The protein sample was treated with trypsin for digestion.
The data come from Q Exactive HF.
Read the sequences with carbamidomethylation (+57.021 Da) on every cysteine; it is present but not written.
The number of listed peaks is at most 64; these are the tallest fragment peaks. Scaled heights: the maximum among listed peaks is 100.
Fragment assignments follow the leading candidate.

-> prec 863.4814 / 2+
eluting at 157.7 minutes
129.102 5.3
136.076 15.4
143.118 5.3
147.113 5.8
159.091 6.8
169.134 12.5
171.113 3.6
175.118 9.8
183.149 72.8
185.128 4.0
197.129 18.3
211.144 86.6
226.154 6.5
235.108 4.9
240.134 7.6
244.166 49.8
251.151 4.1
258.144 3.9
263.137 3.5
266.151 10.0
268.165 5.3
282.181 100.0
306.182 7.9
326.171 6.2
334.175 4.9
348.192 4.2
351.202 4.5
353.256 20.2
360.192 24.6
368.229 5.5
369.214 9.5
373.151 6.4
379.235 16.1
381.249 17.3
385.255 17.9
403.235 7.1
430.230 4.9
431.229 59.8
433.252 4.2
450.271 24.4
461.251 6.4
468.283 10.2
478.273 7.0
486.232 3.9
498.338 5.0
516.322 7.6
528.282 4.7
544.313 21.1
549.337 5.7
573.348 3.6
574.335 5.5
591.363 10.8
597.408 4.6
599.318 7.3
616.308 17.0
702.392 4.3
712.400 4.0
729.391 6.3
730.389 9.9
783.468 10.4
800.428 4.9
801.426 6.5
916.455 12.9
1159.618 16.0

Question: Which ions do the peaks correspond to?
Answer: 282.181 is b3, 211.144 is b2, 183.149 is a2, 431.229 is internal PVYA, 244.166 is y2, 360.192 is internal PVY, 450.271 is b5-H2O, 544.313 is internal PVYAI, 353.256 is a4, 197.129 is internal VP, 381.249 is b4, 616.308 is y5, 1159.618 is y10, 136.076 is imm. Y, 169.134 is internal VP-CO, 468.283 is b5, 730.389 is internal PVYAIW, 240.134 is internal AVS-H2O, 159.091 is imm. W, 226.154 is y2-H2O, 373.151 is internal WAD, 729.391 is y6, 147.113 is y1, 549.337 is b6-H2O, 143.118 is internal AV-CO, 129.102 is y1-H2O, 235.108 is internal YA, 430.230 is y4, 334.175 is internal VYA, 800.428 is y7, 348.192 is internal YAI, 185.128 is internal LA, 258.144 is internal AVS, 486.232 is internal IWAD, 171.113 is internal AV, 263.137 is internal VY

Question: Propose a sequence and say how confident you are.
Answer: PLAVSVPVYAIWADPK
Est. probability: 0.99

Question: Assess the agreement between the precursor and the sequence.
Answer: A theoretical m/z of 863.4823 puts the error at -1.1 ppm.

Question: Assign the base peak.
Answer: The peak at m/z 282.181 is b3: the first 3 residues (PLA), charge 1+.